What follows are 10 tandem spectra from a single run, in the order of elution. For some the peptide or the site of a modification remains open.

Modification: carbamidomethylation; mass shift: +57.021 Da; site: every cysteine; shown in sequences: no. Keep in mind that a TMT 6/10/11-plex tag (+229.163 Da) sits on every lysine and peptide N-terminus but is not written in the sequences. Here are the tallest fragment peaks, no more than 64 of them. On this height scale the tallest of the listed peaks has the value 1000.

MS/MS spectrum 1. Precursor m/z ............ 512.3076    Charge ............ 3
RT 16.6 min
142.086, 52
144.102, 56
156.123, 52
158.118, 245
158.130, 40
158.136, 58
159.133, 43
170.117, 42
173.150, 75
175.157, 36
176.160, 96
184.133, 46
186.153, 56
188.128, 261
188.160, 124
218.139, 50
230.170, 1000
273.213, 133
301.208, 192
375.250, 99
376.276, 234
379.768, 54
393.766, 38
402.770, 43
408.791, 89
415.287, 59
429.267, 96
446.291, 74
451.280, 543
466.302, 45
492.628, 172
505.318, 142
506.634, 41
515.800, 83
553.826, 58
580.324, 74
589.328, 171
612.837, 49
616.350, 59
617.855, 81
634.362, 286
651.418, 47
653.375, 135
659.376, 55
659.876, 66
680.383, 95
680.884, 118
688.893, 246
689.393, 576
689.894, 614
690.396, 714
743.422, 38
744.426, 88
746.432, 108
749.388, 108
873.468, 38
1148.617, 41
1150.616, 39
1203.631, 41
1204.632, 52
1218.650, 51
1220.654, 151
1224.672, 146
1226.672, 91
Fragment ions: 376.276 -> y1 +K; 505.318 -> y2 +E; 634.362 -> y3 +E; 749.388 -> y4 +D; 553.826 -> y5^2 +K; 617.855 -> y6^2 +Q; 301.208 -> b1 +A; 429.267 -> b2 +Q; 393.766 -> b3^2 +K; 451.280 -> b4^2 +D; 515.800 -> b5^2 +E; 580.324 -> b6^2 +E; 616.350 -> y3-H2O; 273.213 -> a1; 506.634 -> precursor-NH3^3; 230.170 -> intact tag
Candidate peptides:
#1 AQKDEEK, 99%
Precursor mass error: +2.5 ppm; Explained intensity: 36%; Protein match: Tropomyosin alpha-1 chain (Tpm1, P58771); Residues: 134-140; Residues whose order the peaks leave open: none

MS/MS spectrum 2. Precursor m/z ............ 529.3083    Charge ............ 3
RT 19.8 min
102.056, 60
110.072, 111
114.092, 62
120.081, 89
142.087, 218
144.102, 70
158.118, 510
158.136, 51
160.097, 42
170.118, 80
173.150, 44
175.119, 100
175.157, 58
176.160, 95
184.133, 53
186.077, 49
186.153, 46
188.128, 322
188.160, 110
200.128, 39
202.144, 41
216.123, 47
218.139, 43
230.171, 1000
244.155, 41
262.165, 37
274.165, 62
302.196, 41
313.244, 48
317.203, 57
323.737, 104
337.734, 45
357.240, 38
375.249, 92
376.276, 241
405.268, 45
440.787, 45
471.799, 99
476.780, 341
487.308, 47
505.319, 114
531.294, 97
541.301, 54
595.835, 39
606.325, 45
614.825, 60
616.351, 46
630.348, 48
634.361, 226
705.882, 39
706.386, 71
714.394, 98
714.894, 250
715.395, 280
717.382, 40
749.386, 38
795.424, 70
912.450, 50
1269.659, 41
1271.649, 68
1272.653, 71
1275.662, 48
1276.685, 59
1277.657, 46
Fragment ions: 376.276 -> y1 +K; 505.319 -> y2 +E; 634.361 -> y3 +E; 749.386 -> y4 +D; 912.450 -> y5 +Y; 317.203 -> b1 +S; 337.734 -> b2^2 +K; 476.780 -> b4^2 +YD; 541.301 -> b5^2 +E; 487.308 -> y2-H2O; 244.155 -> y2-H2O^2; 616.351 -> y3-H2O; 102.056 -> immonium E; 230.171 -> intact tag
Candidate peptides:
#1 SKYDEEK, 99%
Precursor mass error: +4.0 ppm; Explained intensity: 35%; Protein match: Early endosome antigen 1 (Eea1, Q8BL66); Residues: 177-183; Residues whose order the peaks leave open: none

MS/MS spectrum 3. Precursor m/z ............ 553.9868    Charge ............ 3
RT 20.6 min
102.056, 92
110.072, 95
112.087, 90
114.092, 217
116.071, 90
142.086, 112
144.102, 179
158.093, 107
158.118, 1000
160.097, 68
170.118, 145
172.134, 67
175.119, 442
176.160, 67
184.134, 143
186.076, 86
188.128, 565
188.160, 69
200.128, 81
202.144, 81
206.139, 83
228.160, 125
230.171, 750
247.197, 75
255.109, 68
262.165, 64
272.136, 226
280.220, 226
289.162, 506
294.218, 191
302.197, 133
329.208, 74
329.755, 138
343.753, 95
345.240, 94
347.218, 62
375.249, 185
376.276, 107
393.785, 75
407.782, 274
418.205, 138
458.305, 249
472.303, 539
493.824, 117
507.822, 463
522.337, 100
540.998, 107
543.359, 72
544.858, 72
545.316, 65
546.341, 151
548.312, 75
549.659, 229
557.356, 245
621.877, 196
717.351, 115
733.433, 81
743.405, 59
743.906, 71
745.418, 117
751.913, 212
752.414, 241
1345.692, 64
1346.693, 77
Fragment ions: 175.119 -> y1 +R; 289.162 -> y2 +N; 418.205 -> y3 +E; 717.351 -> y6 +AVE; 294.218 -> b1^2 +K; 343.753 -> b2^2 +V; 407.782 -> b3^2 +Q; 472.303 -> b4^2 +E; 507.822 -> b5^2 +A; 557.356 -> b6^2 +V; 621.877 -> b7^2 +E; 158.093 -> y1-NH3; 272.136 -> y2-NH3; 548.312 -> precursor-NH3^3; 102.056 -> immonium E; 112.087 -> immonium R-NH3; 230.171 -> intact tag
Candidate peptides:
#1 KVQEAVEENR, 99%
Precursor mass error: +1.7 ppm; Explained intensity: 41%; Protein match: Glycerol kinase (Gk, Q64516); Residues: 163-172; Residues whose order the peaks leave open: none

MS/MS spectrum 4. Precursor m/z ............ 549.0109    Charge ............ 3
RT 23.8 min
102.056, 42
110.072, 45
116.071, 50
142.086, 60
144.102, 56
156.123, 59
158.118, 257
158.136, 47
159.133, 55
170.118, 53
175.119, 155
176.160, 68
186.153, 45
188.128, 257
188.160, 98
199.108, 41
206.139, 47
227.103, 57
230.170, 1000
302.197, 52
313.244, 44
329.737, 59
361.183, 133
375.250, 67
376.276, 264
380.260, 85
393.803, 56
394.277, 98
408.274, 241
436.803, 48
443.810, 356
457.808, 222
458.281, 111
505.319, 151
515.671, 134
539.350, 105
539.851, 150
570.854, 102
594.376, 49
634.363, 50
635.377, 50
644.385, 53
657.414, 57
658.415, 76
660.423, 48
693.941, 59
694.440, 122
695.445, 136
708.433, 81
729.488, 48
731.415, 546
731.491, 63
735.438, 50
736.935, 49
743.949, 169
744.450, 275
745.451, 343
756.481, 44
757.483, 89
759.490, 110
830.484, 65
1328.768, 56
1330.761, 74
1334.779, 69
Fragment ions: 376.276 -> y1 +K; 505.319 -> y2 +E; 731.415 -> y4 +EP; 830.484 -> y5 +V; 594.376 -> y6^2 +K; 458.281 -> b2 +EV; 408.274 -> b3^2 +K; 457.808 -> b4^2 +V; 570.854 -> b6^2 +EP; 635.377 -> b7^2 +E; 102.056 -> immonium E; 230.170 -> intact tag
Candidate peptides:
#1 EVKVEPEK, 40%
#2 EVKVPEEK, 25%
The peaks leave doubt about the order of one residue pair.

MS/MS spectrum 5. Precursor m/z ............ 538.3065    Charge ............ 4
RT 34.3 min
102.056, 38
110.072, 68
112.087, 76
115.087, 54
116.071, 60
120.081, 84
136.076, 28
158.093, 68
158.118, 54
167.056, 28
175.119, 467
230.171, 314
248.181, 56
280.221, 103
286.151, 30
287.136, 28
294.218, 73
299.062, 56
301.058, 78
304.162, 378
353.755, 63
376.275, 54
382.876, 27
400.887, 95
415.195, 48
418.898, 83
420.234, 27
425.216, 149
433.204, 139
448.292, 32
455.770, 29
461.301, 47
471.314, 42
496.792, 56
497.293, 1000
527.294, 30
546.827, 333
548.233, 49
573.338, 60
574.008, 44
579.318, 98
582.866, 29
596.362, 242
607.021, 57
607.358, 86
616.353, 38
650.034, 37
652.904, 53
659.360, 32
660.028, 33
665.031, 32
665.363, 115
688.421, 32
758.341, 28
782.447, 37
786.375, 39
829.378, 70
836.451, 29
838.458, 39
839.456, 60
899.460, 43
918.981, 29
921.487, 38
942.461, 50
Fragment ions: 175.119 -> y1 +R; 304.162 -> y2 +E; 433.204 -> y3 +E; 548.233 -> y4 +D; 579.318 -> y10^2; 294.218 -> b1^2 +K; 497.293 -> b5^2; 546.827 -> b6^2 +V; 596.362 -> b7^2 +V; 652.904 -> b8^2 +L; 688.421 -> b9^2 +A; 573.338 -> b12^3 +ARD; 616.353 -> b13^3 +E; 158.093 -> y1-NH3; 286.151 -> y2-H2O; 287.136 -> y2-NH3; 415.195 -> y3-H2O; 758.341 -> y6-NH3; 829.378 -> y7-NH3; 942.461 -> y8-NH3; 102.056 -> immonium E; 112.087 -> immonium R-NH3; 120.081 -> immonium F; 230.171 -> intact tag
Candidate peptides:
#1 KFSGDVVLAARDEER, 99%
Precursor mass error: +3.3 ppm; Explained intensity: 64%; Protein match: Carbonyl reductase [NADPH] 1 (Cbr1, P48758); Residues: 28-42; Residues whose order the peaks leave open: F2-D5, A10-R11

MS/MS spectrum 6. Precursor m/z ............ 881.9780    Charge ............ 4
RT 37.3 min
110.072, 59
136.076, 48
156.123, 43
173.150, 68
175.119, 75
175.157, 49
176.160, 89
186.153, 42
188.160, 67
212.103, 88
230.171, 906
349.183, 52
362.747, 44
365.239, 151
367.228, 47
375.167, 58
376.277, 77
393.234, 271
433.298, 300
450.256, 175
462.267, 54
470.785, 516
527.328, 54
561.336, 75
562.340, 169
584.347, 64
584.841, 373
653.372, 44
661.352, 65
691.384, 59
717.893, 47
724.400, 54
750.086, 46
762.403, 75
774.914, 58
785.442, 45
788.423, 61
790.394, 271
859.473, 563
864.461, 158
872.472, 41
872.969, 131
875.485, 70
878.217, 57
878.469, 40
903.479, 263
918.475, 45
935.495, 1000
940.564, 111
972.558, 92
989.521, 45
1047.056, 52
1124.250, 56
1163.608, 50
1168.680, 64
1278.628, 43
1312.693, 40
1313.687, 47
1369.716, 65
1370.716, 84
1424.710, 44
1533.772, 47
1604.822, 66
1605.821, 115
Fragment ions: 175.119 -> y1 +R; 349.183 -> y3 +SS; 462.267 -> y4 +L; 561.336 -> y5 +V; 724.400 -> y6 +Y; 935.495 -> y8 +PN; 1163.608 -> y10 +LD; 1278.628 -> y11 +D; 989.521 -> y16^2; 367.228 -> b1 +H; 362.747 -> b2^2 +K; 940.564 -> b4 +TD; 470.785 -> b4^2; 527.328 -> b5^2 +L; 584.347 -> b6^2 +N; 918.475 -> y8-NH3; 375.167 -> int. PNY; 110.072 -> immonium H; 136.076 -> immonium Y; 230.171 -> intact tag
Candidate peptides:
#1 HKTDLNHENLKGGDDLDPNYVLSSR, 99%
Precursor mass error: +5.7 ppm; Explained intensity: 41%; Protein match: Creatine kinase M-type (Ckm, P07310); Residues: 106-130; Residues whose order the peaks leave open: T3-D4, H7-N9, L10-D14, L16-D17, P18-N19

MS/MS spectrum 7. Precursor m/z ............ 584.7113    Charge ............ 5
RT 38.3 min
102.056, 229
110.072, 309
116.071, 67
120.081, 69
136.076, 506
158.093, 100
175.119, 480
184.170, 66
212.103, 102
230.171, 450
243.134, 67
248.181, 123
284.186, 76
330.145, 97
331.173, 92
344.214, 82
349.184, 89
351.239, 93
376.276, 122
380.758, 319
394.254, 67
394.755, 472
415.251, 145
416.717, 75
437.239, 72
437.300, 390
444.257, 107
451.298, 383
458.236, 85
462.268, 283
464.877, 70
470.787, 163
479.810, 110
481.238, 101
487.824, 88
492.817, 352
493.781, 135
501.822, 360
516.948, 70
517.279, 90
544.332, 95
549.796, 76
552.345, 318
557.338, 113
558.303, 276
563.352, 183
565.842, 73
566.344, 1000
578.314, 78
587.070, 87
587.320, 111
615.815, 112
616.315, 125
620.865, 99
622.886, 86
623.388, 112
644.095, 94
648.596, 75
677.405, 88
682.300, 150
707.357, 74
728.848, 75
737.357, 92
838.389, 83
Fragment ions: 175.119 -> y1 +R; 437.239 -> y6^2; 493.781 -> y7^2 +L; 558.303 -> y8^2 +E; 615.815 -> y9^2 +D; 737.357 -> y11^2 +NE; 838.389 -> y13^2 +SD; 351.239 -> b2^2 +KN; 394.755 -> b3^2 +S; 451.298 -> b4^2 +I; 501.822 -> b5^2 +T; 566.344 -> b6^2 +E; 622.886 -> b7^2 +I; 158.093 -> y1-NH3; 728.848 -> y11-NH3^2; 492.817 -> b5-H2O^2; 557.338 -> b6-H2O^2; 243.134 -> int. EI; 102.056 -> immonium E; 110.072 -> immonium H; 136.076 -> immonium Y; 230.171 -> intact tag; 616.315 -> y9^2 13C; 623.388 -> b7^2 13C
Candidate peptides:
#1 KNSITEISDNEDELLEYHRR, 99%
Precursor mass error: +2.1 ppm; Explained intensity: 56%; Protein match: Pleckstrin homology-like domain family B member 1 (Phldb1, Q6PDH0); Residues: 578-597; Residues whose order the peaks leave open: K1-N2, S8-D9, N10-E11, L15-R19

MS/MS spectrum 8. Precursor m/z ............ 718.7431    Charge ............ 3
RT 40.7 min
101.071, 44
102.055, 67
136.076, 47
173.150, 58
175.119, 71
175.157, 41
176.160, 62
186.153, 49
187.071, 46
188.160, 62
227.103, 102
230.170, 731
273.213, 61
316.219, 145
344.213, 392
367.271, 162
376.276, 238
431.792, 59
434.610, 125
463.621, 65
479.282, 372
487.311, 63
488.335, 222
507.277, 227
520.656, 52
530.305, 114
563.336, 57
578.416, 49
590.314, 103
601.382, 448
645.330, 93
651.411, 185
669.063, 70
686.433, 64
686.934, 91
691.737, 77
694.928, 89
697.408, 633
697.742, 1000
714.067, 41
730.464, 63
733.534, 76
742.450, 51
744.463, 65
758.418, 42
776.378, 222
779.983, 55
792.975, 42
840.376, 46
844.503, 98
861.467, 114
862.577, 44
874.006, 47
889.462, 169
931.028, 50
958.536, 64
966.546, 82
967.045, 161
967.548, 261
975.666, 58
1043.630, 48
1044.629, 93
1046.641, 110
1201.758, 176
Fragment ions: 376.276 -> y1 +K; 733.534 -> y2 +K; 367.271 -> y2^2; 862.577 -> y3 +E; 431.792 -> y3^2; 975.666 -> y4 +L; 488.335 -> y4^2; 1201.758 -> y6 +PE; 601.382 -> y6^2; 686.433 -> y8^2 +GL; 344.213 -> b1 +N; 507.277 -> b2 +Y; 840.376 -> b5 +M[Oxidation]EG; 742.450 -> y9-NH3^2; 590.314 -> b3-CH4SO; 776.378 -> b5-CH4SO; 889.462 -> b6-CH4SO; 316.219 -> a1; 479.282 -> a2; 697.408 -> precursor-CH4SO^3; 102.055 -> immonium E; 136.076 -> immonium Y; 230.170 -> intact tag; 686.934 -> y8^2 13C; 697.742 -> precursor-CH4SO^3 13C
Candidate peptides:
#1 NYM[Oxidation]EGLPELEKK, 99%
Precursor mass error: +3.0 ppm; Explained intensity: 66%; Protein match: Mitogen-activated protein kinase 12 (Mapk12, O08911); Residues: 260-271; Residues whose order the peaks leave open: M3-E4, P7-E8

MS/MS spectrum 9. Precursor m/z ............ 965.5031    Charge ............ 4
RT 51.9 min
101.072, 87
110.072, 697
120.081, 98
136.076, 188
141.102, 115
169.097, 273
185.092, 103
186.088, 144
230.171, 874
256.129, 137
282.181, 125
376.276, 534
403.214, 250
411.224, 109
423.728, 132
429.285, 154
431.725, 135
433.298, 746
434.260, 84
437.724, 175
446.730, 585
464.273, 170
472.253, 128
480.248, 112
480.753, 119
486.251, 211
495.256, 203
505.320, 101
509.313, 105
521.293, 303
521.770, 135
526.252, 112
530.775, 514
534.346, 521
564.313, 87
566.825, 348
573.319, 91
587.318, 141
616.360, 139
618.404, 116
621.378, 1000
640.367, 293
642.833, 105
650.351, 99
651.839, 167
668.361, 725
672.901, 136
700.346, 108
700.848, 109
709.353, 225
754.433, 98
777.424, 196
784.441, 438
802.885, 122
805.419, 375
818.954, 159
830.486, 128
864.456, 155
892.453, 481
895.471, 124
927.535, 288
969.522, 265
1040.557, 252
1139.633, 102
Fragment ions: 376.276 -> y1 +K; 433.298 -> y2 +G; 534.346 -> y3 +T; 621.378 -> y4 +S; 784.441 -> y5 +Y; 969.522 -> y7 +GQ; 1040.557 -> y8 +A; 1139.633 -> y9 +V; 434.260 -> b2 +FG; 521.293 -> b3 +S; 668.361 -> b4 +F; 805.419 -> b5 +H; 403.214 -> b5^2; 892.453 -> b6 +S; 446.730 -> b6^2; 495.256 -> b7^2 +P; 530.775 -> b8^2 +A; 587.318 -> b9^2 +L; 651.839 -> b10^2 +E; 709.353 -> b11^2 +D; 895.471 -> y6-NH3; 650.351 -> b4-H2O; 437.724 -> b6-H2O^2; 486.251 -> b7-H2O^2; 521.770 -> b8-H2O^2; 642.833 -> b10-H2O^2; 700.346 -> b11-H2O^2; 640.367 -> a4; 777.424 -> a5; 864.456 -> a6; 141.102 -> int. PA-CO; 169.097 -> int. PA; 185.092 -> int. SP; 186.088 -> int. GQ; 256.129 -> int. SPA; 282.181 -> int. PAL; 411.224 -> int. PALE; 526.252 -> int. PALED; 101.072 -> immonium Q; 110.072 -> immonium H; 120.081 -> immonium F; 136.076 -> immonium Y; 230.171 -> intact tag; 700.848 -> b11-H2O^2 13C
Candidate peptides:
#1 FGSFHSPALEDADFDGKPMVLVAGQYSTGK, 99%
Precursor mass error: -1.9 ppm; Explained intensity: 82%; Protein match: EH domain-containing protein 2 (Ehd2, Q8BH64); Residues: 42-71; Residues whose order the peaks leave open: F1-G2, A12-L21, G24-Q25

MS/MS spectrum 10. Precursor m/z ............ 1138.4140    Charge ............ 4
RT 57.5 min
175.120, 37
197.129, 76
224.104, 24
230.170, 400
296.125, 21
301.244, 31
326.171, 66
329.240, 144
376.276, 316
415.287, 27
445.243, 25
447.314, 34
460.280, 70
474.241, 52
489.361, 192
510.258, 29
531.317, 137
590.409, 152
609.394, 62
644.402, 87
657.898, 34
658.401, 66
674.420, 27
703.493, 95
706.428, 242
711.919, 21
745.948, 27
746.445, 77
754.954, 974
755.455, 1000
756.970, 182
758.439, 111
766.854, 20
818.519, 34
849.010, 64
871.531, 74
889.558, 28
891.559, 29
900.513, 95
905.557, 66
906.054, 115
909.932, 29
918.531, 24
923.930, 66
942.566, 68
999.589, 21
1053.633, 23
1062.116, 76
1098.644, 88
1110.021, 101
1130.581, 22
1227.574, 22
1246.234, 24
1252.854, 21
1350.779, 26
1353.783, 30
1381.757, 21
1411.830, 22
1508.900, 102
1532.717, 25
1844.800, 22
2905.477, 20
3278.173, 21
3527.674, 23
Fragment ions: 175.120 -> y1 +R; 674.420 -> y6; 900.513 -> y8 +PE; 657.898 -> y10^2 +GK; 1411.830 -> y11 +P; 706.428 -> y11^2; 1508.900 -> y12 +P; 754.954 -> y12^2; 329.240 -> b1 +V; 460.280 -> b2 +M; 531.317 -> b3 +A; 644.402 -> b4 +I; 758.439 -> b5 +N; 871.531 -> b6 +L; 942.566 -> b7 +A; 999.589 -> b8 +G; 1098.644 -> b9 +V; 756.970 -> b11^2 +GK; 849.010 -> b13^2 +PS; 905.557 -> b14^2 +L; 1062.116 -> b17^2 +PSE; 445.243 -> y4-NH3; 745.948 -> y12-H2O^2; 746.445 -> y12-NH3^2; 1350.779 -> b23-NH3^2; 301.244 -> a1; 197.129 -> int. PV; 326.171 -> int. EPV; 415.287 -> int. GK; 510.258 -> int. PSEPV; 609.394 -> int. PPGK; 230.170 -> intact tag; 755.455 -> y12^2 13C; 906.054 -> b14^2 13C
Candidate peptides:
#1 VMAINLAGVGKPSLPSEPVVALDPIDPPGKPEVISVTR, 99%
Precursor mass error: +2.3 ppm; Explained intensity: 75%; Protein match: Titin (Ttn, A2ASS6); Residues: 22039-22076; Residues whose order the peaks leave open: G10-K11, P12-S13, P15-E17, P18-D26, G29-K30, P31-E32, V33-T37

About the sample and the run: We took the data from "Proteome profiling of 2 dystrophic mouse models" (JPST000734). Organism(s): Mus musculus. Experimental condition: strain: C57BL/6 background; material: tibialis anterior muscle; health: mixed: healthy and Duchenne muscular dystrophy models; time: 16 weeks of age; multiplexed genotypes: wild type, mdx, mdx52 (3 mice each); fraction: IEF fraction 72. Digestion: trypsin. Instrument = Q Exactive; fragmentation = HCD.